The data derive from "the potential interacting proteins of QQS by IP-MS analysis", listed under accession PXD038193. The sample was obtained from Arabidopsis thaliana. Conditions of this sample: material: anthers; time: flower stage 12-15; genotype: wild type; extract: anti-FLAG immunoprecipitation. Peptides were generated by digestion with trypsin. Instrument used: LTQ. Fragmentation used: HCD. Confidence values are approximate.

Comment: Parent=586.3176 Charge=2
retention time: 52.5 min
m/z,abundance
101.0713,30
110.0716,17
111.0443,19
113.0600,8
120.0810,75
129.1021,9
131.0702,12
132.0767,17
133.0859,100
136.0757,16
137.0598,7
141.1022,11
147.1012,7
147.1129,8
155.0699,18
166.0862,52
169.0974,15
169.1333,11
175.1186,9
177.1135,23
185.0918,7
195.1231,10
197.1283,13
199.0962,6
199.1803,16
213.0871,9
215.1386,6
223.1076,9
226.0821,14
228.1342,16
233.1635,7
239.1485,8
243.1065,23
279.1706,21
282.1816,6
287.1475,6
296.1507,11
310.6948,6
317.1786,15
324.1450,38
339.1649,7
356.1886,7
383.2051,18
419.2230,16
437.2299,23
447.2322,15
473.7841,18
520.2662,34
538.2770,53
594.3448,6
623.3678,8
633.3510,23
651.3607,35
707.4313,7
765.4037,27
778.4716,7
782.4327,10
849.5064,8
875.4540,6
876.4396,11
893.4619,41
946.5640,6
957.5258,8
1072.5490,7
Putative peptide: HWITINQLF
Probability: 99%
Molecular formula: C57H82N14O13; Calculated mass: 1170.6186 Da; Matched intensity: 56%; Bond coverage: 7 of 8; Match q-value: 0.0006; Peptide ends: one end was not made by the enzyme; Order taken from the database: H1-W2
Fragment annotation: Imm-Q (101.07) | Imm-H (110.07) | Imm-F (120.08) | y1 (166.09) | int. IT-H2O (197.13) | int. IT (215.14) | int. IN (228.13) | int. NQ (243.11) | y2 (279.17) | a2 (296.15) | b5-H2O^2 (317.18) | b2 (324.15) | b6^2 (383.21) | b3-H2O (419.22) | b3 (437.23) | b7^2 (447.23) | b4-H2O (520.27) | b4 (538.28) | a5 (623.37) | b5-H2O (633.35) | b5 (651.36) | b6 (765.40) | b7-H2O (875.45) | b7-NH3 (876.44) | b7 (893.46)